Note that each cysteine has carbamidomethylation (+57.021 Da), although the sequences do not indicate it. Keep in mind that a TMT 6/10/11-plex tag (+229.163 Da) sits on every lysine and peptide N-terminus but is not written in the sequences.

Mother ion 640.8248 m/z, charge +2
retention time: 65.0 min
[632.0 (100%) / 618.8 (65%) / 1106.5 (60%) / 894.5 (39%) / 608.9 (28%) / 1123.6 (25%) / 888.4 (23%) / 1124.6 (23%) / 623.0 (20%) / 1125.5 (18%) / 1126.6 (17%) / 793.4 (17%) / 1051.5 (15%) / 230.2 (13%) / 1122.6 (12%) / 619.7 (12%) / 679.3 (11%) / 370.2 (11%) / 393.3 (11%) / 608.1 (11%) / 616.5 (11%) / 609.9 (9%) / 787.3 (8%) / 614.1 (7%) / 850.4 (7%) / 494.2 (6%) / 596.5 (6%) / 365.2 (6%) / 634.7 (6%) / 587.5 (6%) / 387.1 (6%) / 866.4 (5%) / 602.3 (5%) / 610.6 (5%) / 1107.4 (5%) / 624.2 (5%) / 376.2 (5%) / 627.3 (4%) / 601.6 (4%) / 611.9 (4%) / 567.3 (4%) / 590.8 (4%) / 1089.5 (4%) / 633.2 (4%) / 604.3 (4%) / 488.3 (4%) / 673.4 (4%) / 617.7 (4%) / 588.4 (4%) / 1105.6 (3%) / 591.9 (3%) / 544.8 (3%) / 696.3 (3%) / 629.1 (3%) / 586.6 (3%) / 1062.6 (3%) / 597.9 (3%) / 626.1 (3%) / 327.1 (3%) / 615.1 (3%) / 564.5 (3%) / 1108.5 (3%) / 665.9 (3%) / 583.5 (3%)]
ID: YTNANTPDR
Certainty: 0.99
PTMs: only the fixed ones; Theoretical neutral mass: 1279.6360 Da; Precursor mass error: -0.7 ppm; Bond coverage: 7 of 8; Protein: Chymotrypsinogen A (P00766); Residues: 146-154; Organism: Bos taurus; Precursor neutral mass: 1279.635 Da; Order not shown by the fragments: P7-D8
Marked peaks:
| m/z | ion |
|---|---|
| 365.2 | a1 |
| 370.2 | y3-NH3 |
| 387.1 | y3 |
| 393.3 | b1 |
| 488.3 | y4 |
| 494.2 | b2 |
| 602.3 | y5 |
| 632.0 | prec-H2O++ |
| 673.4 | y6 |
| 679.3 | b4 |
| 787.3 | y7 |
| 793.4 | b5 |
| 866.4 | a6 |
| 888.4 | y8 |
| 894.5 | b6 |
| 1089.5 | b8-NH3 |
| 1106.5 | b8 |
| 1107.4 | b8 M+1 |

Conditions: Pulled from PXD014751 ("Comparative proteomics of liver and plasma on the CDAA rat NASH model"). The sample was taken from Rattus norvegicus. Peptides were produced with trypsin as the protease. Acquisition: CID on Orbitrap Fusion Lumos. Fragments were measured at unit resolution, so match them within 0.5 m/z.